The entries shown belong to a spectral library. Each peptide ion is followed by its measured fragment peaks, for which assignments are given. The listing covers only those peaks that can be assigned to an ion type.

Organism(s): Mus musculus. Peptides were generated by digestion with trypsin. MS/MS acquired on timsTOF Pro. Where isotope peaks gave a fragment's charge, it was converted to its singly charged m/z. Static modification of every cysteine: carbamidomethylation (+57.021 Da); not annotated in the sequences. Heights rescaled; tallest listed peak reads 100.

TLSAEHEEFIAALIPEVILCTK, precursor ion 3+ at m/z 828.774
326.171 3 internal-PEV
408.188 4 y3
521.273 9 y4
552.339 4 internal-PEVIL
634.357 7 y5
706.857 3 b13²⁺
712.369 4 internal-PEVILC
733.427 8 y6
768.353 3 b7
862.470 6 y7
876.439 10 b16²⁺
897.394 4 b8
959.520 100 y8
1044.461 13 b9
1072.604 11 y9
1129.553 8 a10
1139.532 4 b10-H2O
1157.541 20 b10
1210.572 6 b11-H2O
1228.581 32 b11
1256.728 2 y11
1271.624 5 a12
1281.609 8 b12-H2O
1299.617 24 b12
1412.703 4 b13
Est. probability: 0.99